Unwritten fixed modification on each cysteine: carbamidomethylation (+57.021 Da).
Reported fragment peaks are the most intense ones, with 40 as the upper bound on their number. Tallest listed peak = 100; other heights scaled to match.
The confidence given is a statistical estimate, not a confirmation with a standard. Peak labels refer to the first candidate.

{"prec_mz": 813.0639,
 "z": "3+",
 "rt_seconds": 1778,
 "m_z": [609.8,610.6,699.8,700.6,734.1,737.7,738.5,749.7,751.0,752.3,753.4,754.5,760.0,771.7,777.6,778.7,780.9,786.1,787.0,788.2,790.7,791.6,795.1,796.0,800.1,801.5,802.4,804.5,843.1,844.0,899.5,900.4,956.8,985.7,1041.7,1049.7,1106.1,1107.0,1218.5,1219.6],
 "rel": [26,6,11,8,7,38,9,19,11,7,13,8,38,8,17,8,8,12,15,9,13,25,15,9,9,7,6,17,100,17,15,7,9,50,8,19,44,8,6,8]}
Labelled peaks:
mz,ion
843.1,y15++
985.7,y18++
1106.1,y20++
737.7,y20+++
1049.7,y19++
899.5,y16++
753.4,b7
751.0,y13++ or b15++
956.8,y17++
1219.6,b12
1218.5,y10
Top candidate: IILQGDLPSPANPPSGCCFHTR
How sure: 90%
Mods: only the fixed ones; Elemental formula: C105H165N31O32S2; Calculated monoisotopic mass: 2436.1678 Da; Share of listed intensity explained: 47%; Bonds covered: 7 of 21; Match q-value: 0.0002; Neutral mass: 2436.170 Da; Residues whose order the peaks leave open: P8-N12, P13-R22

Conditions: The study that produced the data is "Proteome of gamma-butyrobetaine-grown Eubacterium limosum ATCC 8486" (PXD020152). organism=Eubacterium limosum. Conditions of this sample: strain: ATCC 8486; genome: CP019962.1; material: cells; treatment: gamma-butyrobetaine as growth substrate; dose: 50 mM; medium: defined anaerobic low salt medium. Protease: trypsin. Instrument used: Orbitrap Fusion. Fragments were measured at unit resolution, so match them within 0.5 m/z.